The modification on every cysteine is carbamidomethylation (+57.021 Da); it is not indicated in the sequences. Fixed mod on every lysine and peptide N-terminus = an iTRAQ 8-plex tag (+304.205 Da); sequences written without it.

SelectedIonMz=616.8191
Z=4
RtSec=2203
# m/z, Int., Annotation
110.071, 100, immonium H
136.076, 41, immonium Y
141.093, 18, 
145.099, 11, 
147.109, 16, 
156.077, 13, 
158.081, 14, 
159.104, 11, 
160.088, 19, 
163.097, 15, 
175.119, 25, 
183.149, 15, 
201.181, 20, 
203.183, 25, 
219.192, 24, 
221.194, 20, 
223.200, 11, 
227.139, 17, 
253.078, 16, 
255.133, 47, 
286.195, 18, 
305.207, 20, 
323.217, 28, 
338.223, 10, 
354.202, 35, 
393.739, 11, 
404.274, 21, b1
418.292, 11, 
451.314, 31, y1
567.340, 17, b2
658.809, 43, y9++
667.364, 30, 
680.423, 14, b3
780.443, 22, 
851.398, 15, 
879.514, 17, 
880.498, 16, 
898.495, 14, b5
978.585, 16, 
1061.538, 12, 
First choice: VYIMSHIPPGHDDCSK
P(correct): 90%
Theoretical neutral mass: 2463.2500 Da | Precursor mass error: -1.1 ppm | Explained intensity: 32% | Backbone bonds with an ion: 6 of 15 | From protein: Sphingomyelin phosphodiesterase (C7M84_008784, A0A3R7PP68) | Protein positions: 265-280 | Organism: Penaeus vannamei | Neutral mass: 2463.247 Da

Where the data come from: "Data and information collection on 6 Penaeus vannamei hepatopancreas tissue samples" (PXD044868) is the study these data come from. The biological source of the sample is Penaeus vannamei. Experimental condition: material: hepatopancreas; treatment: white spot syndrome virus infection; time: 12 h post infection. The protein sample was treated with trypsin for digestion. Spectra were acquired on Q Exactive HF.